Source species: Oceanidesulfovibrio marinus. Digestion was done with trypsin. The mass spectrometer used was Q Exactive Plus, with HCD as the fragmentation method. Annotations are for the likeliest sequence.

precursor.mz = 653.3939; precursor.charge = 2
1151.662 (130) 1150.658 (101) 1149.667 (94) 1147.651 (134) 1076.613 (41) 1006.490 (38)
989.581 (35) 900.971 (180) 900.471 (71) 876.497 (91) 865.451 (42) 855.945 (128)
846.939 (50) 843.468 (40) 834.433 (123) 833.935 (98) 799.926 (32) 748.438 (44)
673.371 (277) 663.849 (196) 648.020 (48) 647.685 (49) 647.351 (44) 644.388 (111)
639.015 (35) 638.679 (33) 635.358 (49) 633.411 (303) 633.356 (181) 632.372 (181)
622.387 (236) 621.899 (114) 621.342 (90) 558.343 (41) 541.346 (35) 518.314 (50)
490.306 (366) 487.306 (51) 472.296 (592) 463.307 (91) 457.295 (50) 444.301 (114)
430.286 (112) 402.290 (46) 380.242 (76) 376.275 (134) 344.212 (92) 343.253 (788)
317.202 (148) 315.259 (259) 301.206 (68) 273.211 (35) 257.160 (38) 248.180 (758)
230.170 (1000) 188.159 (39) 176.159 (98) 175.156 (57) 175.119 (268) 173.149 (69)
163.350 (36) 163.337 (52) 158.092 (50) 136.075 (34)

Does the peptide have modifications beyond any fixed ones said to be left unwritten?
Yes. To be listed: a TMT 6/10/11-plex tag on the N-terminus and a TMT 6/10/11-plex tag on K9.

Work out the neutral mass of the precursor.
Take the m/z, subtract 1.00728, multiply what remains by 2, and you get 1304.773 Da.

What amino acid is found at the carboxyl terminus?
The residue is lysine (K).

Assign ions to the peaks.
mz,ion
230.170,tag ion
317.202,b1
376.275,y1
402.290,a2
430.286,b2
463.307,y2
487.306,b3
558.343,b4
633.411,y4
644.388,prec-H2O++
673.371,b5
748.438,y5
843.468,b7
876.497,y7
989.581,y8

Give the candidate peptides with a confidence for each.
(tmt)-SLGADGLSK(tmt)
Assignment confidence: 0.99

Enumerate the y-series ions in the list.
y1, y2, y4, y5, y7 and y8.

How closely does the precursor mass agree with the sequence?
Using the theoretical m/z of 653.3926, one obtains an error of +2.1 ppm.